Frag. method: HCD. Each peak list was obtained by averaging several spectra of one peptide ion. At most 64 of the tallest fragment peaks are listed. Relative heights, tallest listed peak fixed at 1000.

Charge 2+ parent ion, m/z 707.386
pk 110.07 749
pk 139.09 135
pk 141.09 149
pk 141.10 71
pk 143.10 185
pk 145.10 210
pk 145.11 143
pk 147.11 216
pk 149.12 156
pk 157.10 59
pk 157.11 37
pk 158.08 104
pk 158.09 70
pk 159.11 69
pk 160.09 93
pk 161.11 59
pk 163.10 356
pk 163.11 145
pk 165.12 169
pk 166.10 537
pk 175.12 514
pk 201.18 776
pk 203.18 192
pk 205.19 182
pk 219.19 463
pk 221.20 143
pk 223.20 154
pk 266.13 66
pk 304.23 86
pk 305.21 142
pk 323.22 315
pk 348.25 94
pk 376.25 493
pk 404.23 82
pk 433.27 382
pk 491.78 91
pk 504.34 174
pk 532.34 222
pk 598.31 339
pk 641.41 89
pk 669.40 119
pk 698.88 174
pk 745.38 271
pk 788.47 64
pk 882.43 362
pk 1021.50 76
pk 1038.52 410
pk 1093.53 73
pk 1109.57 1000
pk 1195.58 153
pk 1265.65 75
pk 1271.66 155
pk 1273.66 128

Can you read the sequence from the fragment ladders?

The precursor at m/z 707.386 with charge 2+ has a neutral mass of 1412.757 Da.

y ions read from the C-terminal end; the starting point is water plus a proton (19.018):
y1 175.12: +156.10 = R
y3 404.23: +229.11 = tentatively Q + T, order unknown
y5 598.31: +194.08 = tentatively G + H, order unknown
y6 745.38: +147.07 = F
y7 882.43: +137.05 = H
y? 1038.52: +156.09 = tentatively R, or G + V, order unknown
Remaining mass between the last y ion and MH+: 375.24 = A with the terminal +304.21

b ladder, starting at 1.007 for a proton, read from the N-terminus:
b1 376.25: +375.24 = A with the terminal +304.21
b2 433.27: +57.02 = G
b3 532.34: +99.07 = V
b4 669.40: +137.06 = H

Combined: (itraq8)-AGVHF<gap 194.08><gap 229.11>R. These steps give only the mass of each gap.

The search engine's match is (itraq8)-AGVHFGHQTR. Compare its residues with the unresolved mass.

194.08 = GH (calculated 194.080)
229.11 = QT (calculated 229.106)
The peptide's calculated mass is 1412.758 Da.

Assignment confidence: 0.99
Annotation: [(175.12, "y1+"), (404.23, "y3+"), (598.31, "y5+"), (745.38, "y6+"), (882.43, "y7+"), (1038.52, "y9+"), (376.25, "b1+"), (433.27, "b2+"), (532.34, "b3+"), (669.40, "b4+"), (157.11, "y1-H2O+"), (158.09, "y1-NH3+"), (1021.50, "y9-NH3+"), (348.25, "a1+"), (504.34, "a3+"), (641.41, "a4+"), (110.07, "imm H"), (305.21, "tag ion")]